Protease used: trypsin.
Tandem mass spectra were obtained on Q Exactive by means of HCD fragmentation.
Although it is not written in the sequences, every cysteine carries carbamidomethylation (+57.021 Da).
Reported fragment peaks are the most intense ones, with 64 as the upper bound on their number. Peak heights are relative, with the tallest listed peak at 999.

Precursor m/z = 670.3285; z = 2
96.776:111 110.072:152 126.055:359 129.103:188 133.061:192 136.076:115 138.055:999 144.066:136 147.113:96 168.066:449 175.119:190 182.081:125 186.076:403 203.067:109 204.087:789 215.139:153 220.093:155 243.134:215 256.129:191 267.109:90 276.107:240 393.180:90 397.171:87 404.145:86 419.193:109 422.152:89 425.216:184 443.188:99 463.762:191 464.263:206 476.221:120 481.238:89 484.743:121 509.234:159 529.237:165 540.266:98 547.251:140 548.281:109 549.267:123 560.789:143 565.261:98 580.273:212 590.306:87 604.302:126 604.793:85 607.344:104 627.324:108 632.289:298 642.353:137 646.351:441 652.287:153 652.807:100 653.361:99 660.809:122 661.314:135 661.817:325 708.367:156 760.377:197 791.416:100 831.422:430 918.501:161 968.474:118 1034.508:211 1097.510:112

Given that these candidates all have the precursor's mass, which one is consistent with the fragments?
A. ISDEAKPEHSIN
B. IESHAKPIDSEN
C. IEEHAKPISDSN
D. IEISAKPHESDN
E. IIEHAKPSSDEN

C; IEEHAKPISDSN. A count of matched b and y ions gives 2 for A, 5 for B, 16 for C, 5 for D and 2 for E.

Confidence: 99%
Ions assigned: 110.072 (Imm-H); 133.061 (y1); 203.067 (y2-NH3); 215.139 (a2); 220.093 (y2); 243.134 (b2); 404.145 (y4-H2O); 422.152 (y4); 481.238 (a4); 484.743 (y9++); 509.234 (b4); 549.267 (y10++); 560.789 (b10++); 580.273 (b5); 604.302 (b11++); 632.289 (y6); 661.817 (precursor-NH3++); 708.367 (b6); 760.377 (y7); 831.422 (y8); 918.501 (b8); 968.474 (y9)